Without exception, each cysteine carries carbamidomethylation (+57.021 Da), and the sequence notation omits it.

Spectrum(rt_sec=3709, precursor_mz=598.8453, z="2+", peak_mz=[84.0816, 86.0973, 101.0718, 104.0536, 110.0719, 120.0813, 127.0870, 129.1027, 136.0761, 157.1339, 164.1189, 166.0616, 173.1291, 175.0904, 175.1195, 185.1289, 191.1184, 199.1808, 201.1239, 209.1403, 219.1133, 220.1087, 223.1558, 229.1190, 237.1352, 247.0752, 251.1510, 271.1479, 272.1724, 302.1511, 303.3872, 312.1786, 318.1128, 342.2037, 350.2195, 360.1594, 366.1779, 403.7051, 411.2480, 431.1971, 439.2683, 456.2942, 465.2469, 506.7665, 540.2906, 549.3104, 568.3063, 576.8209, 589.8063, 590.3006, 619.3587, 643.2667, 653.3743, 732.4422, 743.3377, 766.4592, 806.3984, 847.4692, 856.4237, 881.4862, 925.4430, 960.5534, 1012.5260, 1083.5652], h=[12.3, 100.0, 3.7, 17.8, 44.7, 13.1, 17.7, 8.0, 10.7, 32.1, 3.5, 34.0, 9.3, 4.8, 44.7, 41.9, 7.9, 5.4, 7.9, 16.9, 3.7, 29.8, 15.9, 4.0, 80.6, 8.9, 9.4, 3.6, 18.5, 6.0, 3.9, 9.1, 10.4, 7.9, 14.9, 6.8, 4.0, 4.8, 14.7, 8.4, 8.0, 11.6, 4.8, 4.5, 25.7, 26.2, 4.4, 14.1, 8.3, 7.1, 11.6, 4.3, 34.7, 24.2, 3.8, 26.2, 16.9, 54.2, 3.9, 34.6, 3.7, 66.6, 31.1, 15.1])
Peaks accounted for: 86.0973 -> immonium L/I | 110.0719 -> immonium H | 136.0761 -> immonium Y | 175.1195 -> y1 | 201.1239 -> int(ID-CO) | 209.1403 -> a2 | 223.1558 -> int(HI-CO) | 229.1190 -> int(ID) | 237.1352 -> b2 | 251.1510 -> int(HI) | 342.2037 -> int(IDL) | 350.2195 -> b3 | 366.1779 -> int(HID) | 439.2683 -> y4-NH3 | 456.2942 -> y4 | 465.2469 -> b4 | 549.3104 -> y9 2+ | 619.3587 -> y5 | 732.4422 -> y6 | 847.4692 -> y7 | 960.5534 -> y8
Ranking:
1. VHIDLYPIAR (confidence 99%)
Precursor mass error: +3.9 ppm; Backbone bonds with an ion: 7 of 9; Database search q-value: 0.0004
Probably mixed in: IAMDLLEVHR (2+, m/z 598.83): 185.1289 -> b2 | 312.1786 -> y2 | 411.2480 -> y3 | 431.1971 -> b4 | 540.2906 -> y4 | 653.3743 -> y5 | 766.4592 -> y6 | 881.4862 -> y7 | 1012.5260 -> y8 | 1083.5652 -> y9

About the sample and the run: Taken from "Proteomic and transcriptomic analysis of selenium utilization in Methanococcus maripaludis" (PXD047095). The sample material stems from Methanococcus maripaludis. The enzyme used for digestion was trypsin. MS2 spectra: HCD, acquired on Q Exactive.